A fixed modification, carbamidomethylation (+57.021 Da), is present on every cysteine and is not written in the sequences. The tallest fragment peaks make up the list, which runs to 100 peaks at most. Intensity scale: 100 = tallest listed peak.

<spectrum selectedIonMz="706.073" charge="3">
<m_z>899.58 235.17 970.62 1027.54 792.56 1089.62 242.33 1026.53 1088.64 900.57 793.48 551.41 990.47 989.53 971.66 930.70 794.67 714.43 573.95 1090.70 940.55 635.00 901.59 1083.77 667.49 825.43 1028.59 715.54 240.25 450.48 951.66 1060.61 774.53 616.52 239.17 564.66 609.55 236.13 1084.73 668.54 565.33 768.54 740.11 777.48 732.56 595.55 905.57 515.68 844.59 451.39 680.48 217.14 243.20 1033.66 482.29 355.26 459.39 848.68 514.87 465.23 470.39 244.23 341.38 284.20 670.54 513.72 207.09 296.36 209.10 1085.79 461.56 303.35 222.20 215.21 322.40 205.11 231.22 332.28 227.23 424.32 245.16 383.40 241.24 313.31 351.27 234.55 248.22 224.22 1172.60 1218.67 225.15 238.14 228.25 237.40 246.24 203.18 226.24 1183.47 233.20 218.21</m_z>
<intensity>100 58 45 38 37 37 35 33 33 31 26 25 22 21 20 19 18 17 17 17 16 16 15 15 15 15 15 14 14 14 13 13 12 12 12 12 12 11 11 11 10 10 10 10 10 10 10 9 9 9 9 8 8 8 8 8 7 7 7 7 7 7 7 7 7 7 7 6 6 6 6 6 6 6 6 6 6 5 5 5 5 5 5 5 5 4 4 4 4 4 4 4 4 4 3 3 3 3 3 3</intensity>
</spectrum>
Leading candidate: (-17.03)-QPLKTPEQKLAPADTLVGVK
Conf.: highly likely
Other candidates: none close
Mods: cyclisation to pyroglutamate on the N-terminus; Backbone bonds with an ion: 10 of 19; Protein: Marker of proliferation Ki-67 (MKI67, A0A8V0XI12); Species: Gallus gallus; Order not fixed by the main ion series: Q1-P2, K4-T5, P6-E7, P12-D14, T15-V17, G18-K20
Interpreted peaks: 899.58 [y9] | 970.62 [y10] | 792.56 [b15-H2O++] | 900.57 [y9 isotope] | 551.41 [b5] | 971.66 [y10 isotope] | 714.43 [y7-NH3] | 573.95 [b10++] | 1083.77 [y11] | 450.48 [b4 or y9++] | 616.52 [y6] | 609.55 [b11++] | 1084.73 [y11 isotope] | 777.48 [b7] | 905.57 [b8] | 1033.66 [b9] | 670.54 [y13++] | 209.10 [b2] | 303.35 [y3] | 322.40 [b3]

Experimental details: Taxon: Gallus gallus. Proteins were digested with trypsin. Which instrument? LTQ Orbitrap Velos. Expect fragment mass errors of up to 0.5 m/z.